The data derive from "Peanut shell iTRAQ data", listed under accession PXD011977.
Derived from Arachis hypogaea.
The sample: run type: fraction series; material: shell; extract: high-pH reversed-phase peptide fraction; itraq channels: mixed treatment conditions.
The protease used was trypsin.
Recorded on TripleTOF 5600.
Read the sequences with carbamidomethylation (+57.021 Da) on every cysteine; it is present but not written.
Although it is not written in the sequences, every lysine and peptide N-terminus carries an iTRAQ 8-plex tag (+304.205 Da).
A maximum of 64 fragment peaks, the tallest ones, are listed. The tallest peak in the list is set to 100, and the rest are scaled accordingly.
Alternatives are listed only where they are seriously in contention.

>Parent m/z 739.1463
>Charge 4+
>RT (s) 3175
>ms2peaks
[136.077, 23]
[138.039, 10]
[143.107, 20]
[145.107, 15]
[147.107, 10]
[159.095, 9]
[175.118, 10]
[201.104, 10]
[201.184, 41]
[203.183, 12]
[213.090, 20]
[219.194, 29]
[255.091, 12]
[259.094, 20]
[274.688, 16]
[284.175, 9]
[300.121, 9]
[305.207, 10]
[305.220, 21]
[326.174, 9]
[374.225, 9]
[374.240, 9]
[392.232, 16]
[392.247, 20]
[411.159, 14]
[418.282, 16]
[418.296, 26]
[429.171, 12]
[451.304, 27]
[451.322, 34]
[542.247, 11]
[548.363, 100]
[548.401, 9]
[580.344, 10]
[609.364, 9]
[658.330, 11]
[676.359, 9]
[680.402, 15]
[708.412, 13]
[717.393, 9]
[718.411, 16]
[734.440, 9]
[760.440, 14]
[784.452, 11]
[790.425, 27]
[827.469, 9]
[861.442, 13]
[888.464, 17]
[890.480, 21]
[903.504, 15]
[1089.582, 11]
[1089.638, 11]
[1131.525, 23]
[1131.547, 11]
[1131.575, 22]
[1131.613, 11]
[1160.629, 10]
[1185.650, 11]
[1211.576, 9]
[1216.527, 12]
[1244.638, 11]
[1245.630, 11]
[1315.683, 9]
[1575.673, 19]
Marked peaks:
- y1, 451.322
- y2, 548.363
- y2^2, 274.688
- y8, 1160.629
- b1, 392.247
- b6, 888.464
- b9, 1131.547
- b10, 1244.638
- b11, 1315.683
- y14-NH3^2, 903.504
- internal PDSEI, 542.247
- b10 iso1, 1245.630
Interpretation: SPIDNGADGIAFFIAAPDSEIPK
Match confidence: highly likely, 90%
Lower-ranked matches: none in contention
Molecular formula: C120[13C]14H209N31[15N]2O41 | Calculated mass: 2952.5694 Da | Error: -4.5 ppm | Share of listed intensity explained: 26% | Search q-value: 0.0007